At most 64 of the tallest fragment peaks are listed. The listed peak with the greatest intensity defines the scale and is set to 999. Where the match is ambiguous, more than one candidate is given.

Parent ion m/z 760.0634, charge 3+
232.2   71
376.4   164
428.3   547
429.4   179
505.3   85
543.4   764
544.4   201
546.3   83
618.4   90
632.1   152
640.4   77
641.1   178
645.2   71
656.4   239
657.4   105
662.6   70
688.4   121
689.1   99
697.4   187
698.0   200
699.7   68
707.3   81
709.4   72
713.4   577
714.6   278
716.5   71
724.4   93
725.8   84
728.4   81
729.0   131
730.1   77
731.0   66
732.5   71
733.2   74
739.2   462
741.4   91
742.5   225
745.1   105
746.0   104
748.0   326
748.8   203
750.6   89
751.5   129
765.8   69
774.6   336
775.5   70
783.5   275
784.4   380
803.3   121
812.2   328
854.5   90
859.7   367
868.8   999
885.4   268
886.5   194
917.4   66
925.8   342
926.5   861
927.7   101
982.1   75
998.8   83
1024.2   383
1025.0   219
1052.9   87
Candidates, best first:
* K(tmt)AC(mmts)GDSTLTQITAGLDPVGR (0.90)
* (tmt)-KAC(mmts)GDSTLTQITAGLDPVGR (0.05)
Modified residues: a TMT 6/10/11-plex tag on K1 and methylthio (MMTS) blocking on C3
Molecular formula: C92[13C]4H165N26[15N]O32S2
Monoisotopic mass: 2277.1660 Da
Precursor mass error: +1.0 ppm
Bond coverage: 9 of 19
Neutral mass: 2277.168 Da
Labelled peaks (best match):
232.2: y2
428.3: y4
543.4: y5
544.4: y5+i
618.4: b4-NH3
632.1: b10-H2O²⁺
641.1: b10²⁺
656.4: y6
657.4: y6+i
688.4: b11-H2O²⁺
697.4: b11²⁺
713.4: y7
732.5: b5-H2O
733.2: b5-NH3
739.2: b12-H2O²⁺
748.0: b12²⁺
774.6: b13-H2O²⁺
783.5: b13²⁺
784.4: y8
812.2: b14²⁺
868.8: b15²⁺
885.4: y9
886.5: y9+i
925.8: y18²⁺ or b16²⁺
1024.2: b18²⁺
1052.9: b19²⁺

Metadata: Sample origin: Homo sapiens. enzyme=trypsin. Instrument: Orbitrap Fusion Lumos (fragmentation by CID). Fragment tolerance: 0.5 m/z.